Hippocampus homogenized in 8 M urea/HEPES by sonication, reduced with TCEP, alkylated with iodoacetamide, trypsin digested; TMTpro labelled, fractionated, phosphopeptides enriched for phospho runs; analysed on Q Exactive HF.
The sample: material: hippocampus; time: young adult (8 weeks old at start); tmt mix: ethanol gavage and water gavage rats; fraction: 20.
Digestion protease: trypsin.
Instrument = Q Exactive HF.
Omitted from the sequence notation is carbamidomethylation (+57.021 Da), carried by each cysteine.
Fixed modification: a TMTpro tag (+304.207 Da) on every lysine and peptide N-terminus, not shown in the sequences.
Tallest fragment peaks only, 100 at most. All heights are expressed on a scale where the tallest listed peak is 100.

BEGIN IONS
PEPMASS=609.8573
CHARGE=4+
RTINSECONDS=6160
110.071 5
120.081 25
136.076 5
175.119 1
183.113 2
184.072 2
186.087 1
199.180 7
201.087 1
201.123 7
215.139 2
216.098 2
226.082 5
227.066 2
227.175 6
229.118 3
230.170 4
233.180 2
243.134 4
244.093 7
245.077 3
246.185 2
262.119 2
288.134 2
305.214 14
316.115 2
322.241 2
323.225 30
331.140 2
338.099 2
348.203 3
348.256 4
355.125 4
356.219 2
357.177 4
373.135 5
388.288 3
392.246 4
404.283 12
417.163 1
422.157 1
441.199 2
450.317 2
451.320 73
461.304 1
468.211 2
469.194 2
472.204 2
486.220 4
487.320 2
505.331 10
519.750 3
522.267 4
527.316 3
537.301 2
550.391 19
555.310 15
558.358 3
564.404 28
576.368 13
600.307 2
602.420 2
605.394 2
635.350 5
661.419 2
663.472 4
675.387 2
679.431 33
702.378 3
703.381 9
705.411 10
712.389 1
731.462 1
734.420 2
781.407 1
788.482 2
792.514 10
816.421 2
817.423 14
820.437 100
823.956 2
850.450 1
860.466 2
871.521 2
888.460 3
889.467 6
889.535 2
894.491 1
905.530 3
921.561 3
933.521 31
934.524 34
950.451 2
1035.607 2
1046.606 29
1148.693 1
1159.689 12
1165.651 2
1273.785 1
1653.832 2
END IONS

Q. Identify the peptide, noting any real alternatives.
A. {"VTAEDLILIENELDIK": "99%"}

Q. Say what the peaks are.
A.
199.18  int LI-28
201.09  int AE
201.12  int DL-28
215.14  int IE-28
216.10  int EN-28
226.08  int EN-18
227.07  int ED-18
227.18  int LI
229.12  int DL
243.13  int IE
244.09  int EN
245.08  int ED
305.21  cleaved tag
316.12  int AED
355.13  int ENE-18
356.22  int LIE
357.18  int IEN
373.14  int ENE
404.28  b_1
417.16  int TAED
451.32  y_1
472.20  int NELD
486.22  int IENE
487.32  b_2-18
505.33  b_2
558.36  b_3-18
564.40  y_2
576.37  b_3
661.42  y_3-18
679.43  y_3
705.41  b_4
792.51  y_4
820.44  b_5
905.53  a_6
921.56  y_5
933.52  b_6
934.52  b_6 13C
1035.61  y_6
1046.61  b_7
1159.69  b_8

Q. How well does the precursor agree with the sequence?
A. That is an error of -0.8 ppm, since the calculated m/z is 609.8578.

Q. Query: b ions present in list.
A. b1, b2, b3, b4, b5, b6, b7 and b8.

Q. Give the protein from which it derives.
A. Large ribosomal subunit protein bL21m (Mrpl21, A0A8I5ZYV7), residues 215 to 230.